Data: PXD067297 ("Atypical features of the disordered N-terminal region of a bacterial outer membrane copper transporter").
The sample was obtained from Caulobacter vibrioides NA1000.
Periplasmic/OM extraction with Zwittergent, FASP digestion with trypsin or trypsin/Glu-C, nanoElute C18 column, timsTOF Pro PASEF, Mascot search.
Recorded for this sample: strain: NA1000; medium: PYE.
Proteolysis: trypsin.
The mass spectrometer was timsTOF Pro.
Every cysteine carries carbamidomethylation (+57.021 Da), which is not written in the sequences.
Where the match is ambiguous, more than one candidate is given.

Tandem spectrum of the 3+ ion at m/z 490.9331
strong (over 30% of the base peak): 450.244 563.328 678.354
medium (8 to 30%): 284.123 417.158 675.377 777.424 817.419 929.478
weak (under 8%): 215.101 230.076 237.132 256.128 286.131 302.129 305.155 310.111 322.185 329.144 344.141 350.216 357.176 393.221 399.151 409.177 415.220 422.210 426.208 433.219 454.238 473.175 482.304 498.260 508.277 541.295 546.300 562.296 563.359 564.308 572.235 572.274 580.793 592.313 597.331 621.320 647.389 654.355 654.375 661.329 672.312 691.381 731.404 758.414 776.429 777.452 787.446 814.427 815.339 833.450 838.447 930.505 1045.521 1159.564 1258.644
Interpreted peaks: 482.304 y4, 597.331 y5, 654.355 y6, 817.419 y7, 930.505 y8, 1045.521 y9, 1159.564 y10, 1258.644 y11, 541.295 b5, 654.375 b6, 621.320 y11-NH3++
Top hit: LVVNDLYGDHVVK
Match probability: 0.90
Modified residues: none
Formula: C67H107N17O20
Precursor error: -7.0 ppm
Matched intensity: 9%
Backbone bonds with an ion: 8 of 12
Source protein: PKHD-type hydroxylase CC_0027 (CC_0027, Q9AC39)
Location: 132-144
Species: Caulobacter vibrioides
Precursor neutral mass: 1469.777 Da
Stretches of unproven order: L1-V2, H10-K13